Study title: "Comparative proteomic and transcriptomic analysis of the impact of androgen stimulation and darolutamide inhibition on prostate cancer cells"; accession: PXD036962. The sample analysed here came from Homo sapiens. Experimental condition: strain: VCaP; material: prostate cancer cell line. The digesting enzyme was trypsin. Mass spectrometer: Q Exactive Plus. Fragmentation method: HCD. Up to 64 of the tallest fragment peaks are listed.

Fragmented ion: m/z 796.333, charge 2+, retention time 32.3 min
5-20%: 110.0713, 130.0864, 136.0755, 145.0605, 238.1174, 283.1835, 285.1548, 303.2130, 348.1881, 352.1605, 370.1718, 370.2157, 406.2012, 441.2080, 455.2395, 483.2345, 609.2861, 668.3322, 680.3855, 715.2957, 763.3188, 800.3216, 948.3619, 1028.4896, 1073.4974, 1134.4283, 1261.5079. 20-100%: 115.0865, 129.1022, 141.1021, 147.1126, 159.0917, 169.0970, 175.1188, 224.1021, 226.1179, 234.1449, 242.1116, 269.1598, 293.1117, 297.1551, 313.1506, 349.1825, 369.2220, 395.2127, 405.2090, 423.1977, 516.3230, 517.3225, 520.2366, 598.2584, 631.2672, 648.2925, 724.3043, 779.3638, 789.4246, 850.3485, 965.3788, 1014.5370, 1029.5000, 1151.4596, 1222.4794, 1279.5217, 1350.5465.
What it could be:
#1 GSPAGAWDSDQN[+0.9840]GNSK (prob. 0.99)
PTMs: deamidation on N12
Elemental formula: C64H94N20O28
Matched intensity: 69%
Protein match: von Willebrand factor A domain-containing protein 5B2 (VWA5B2, Q8N398)
Protein positions: 992-1007
Taxon: Homo sapiens
Order not shown by the fragments: G1-S2
Ion assignments:
129.1022  y_1-H2O
130.0864  y_1-NH3
141.1021  internal PA-CO
145.0605  b_2
147.1126  y_1
159.0917  imm. W
169.0970  internal PA
224.1021  b_3-H2O
226.1179  internal PAG
234.1449  y_2
242.1116  b_3
285.1548  a_4
297.1551  internal PAGA
313.1506  b_4
348.1881  y_3
352.1605  b_5-H2O
370.1718  b_5
405.2090  y_4
423.1977  b_6-H2O
441.2080  b_6
483.2345  internal PAGAW
520.2366  y_5
598.2584  internal PAGAWD
631.2672  y_6-NH3
648.2925  y_6
715.2957  y_14-H2O 2+
724.3043  y_14 2+
763.3188  y_7
850.3485  y_8
948.3619  y_9-NH3
965.3788  y_9
1134.4283  y_10-NH3
1151.4596  y_10
1222.4794  y_11
1261.5079  y_12-H2O
1279.5217  y_12
1350.5465  y_13